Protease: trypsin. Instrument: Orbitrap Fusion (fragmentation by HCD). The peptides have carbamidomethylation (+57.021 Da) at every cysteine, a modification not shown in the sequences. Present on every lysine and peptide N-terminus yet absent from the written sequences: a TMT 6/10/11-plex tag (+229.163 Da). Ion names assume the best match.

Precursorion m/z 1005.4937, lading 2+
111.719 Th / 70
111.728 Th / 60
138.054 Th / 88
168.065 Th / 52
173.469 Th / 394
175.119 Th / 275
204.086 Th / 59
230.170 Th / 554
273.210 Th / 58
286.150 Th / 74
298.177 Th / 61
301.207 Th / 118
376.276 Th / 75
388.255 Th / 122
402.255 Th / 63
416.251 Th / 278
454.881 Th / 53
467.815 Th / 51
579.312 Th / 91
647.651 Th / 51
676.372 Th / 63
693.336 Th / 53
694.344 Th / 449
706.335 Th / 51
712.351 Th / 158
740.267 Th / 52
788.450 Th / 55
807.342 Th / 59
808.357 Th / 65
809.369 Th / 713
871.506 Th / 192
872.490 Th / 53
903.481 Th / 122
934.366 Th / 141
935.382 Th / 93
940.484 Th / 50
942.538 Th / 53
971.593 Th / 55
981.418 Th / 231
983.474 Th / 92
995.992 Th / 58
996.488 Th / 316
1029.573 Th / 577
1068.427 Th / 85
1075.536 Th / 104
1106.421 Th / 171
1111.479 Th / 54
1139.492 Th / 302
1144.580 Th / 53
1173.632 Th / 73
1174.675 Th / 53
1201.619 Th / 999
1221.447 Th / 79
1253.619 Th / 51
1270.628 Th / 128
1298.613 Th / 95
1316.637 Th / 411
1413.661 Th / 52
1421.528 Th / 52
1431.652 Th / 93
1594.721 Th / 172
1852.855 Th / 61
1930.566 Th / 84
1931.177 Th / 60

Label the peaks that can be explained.
175.12 y1, 230.17 intact tag, 286.15 y2-NH3, 298.18 internal PVT, 388.26 a1, 416.25 b1, 579.31 b2, 694.34 b3, 809.37 b4, 871.51 y8, 942.54 y9, 981.42 b6, 996.49 prec-H2O++, 1029.57 y10, 1139.49 b8, 1144.58 y11, 1201.62 y12, 1298.61 y13-H2O, 1316.64 y13, 1413.66 y14-H2O, 1431.65 y14, 1594.72 b13

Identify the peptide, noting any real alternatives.
WYDN[+0.9840]GDSAPVTASLQR
Confidence in the match: high, 99%
Runners-up: -